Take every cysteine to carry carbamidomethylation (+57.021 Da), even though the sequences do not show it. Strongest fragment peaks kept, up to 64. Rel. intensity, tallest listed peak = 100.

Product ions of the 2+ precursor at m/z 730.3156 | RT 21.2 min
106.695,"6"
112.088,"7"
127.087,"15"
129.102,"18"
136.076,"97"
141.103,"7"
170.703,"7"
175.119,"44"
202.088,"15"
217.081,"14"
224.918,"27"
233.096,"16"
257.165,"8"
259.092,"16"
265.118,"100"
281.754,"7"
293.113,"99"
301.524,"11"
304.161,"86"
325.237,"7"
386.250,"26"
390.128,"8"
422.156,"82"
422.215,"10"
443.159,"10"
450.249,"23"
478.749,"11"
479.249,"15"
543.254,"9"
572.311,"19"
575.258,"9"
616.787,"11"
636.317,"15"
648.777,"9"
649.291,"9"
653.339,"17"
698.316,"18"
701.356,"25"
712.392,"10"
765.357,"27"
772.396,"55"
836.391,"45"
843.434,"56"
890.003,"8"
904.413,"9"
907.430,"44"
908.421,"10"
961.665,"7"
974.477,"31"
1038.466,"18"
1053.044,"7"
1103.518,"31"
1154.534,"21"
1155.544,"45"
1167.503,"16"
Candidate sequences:
1) YEEMAAEADKM(+15.99)R: 0.99
Modified residues: oxidation on M11
Elemental formula: C59H94N16O23S2
Monoisotopic mass: 1458.6119 Da
Precursor mass error: +3.2 ppm
Share of listed intensity explained: 67%
Cleavages seen: 9 of 11
Protein: Energy-dependent translational throttle protein EttA (ettA, A0ABY6I5B5)
Taxon: Streptomyces peucetius
Observed mass: 1458.617 Da
Residues the ladder does not order: A8-D9, K10-M11
Peak assignments:
mz,ion
265.118,a2
293.113,b2
136.076,imm Y
422.156,b3
843.434,y8-CH4SO
772.396,y7-CH4SO
836.391,y7
907.430,y8
175.119,y1
974.477,y9-CH4SO
1103.518,y10-CH4SO
765.357,y6
386.250,y3-CH4SO
701.356,y6-CH4SO
450.249,y3
572.311,y5-CH4SO
698.316,parent-CH4SO^2
1038.466,y9
1167.503,y10
259.092,int. EE
636.317,y5
616.787,y11-CH4SO^2
648.777,y11^2
575.258,y10-H2O^2
112.088,imm R-NH3

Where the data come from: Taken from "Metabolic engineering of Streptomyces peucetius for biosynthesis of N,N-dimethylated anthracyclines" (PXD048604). Organism of origin: Streptomyces peucetius subsp. caesius. The sample was digested using trypsin. How were the spectra acquired? On Q Exactive HF, using HCD.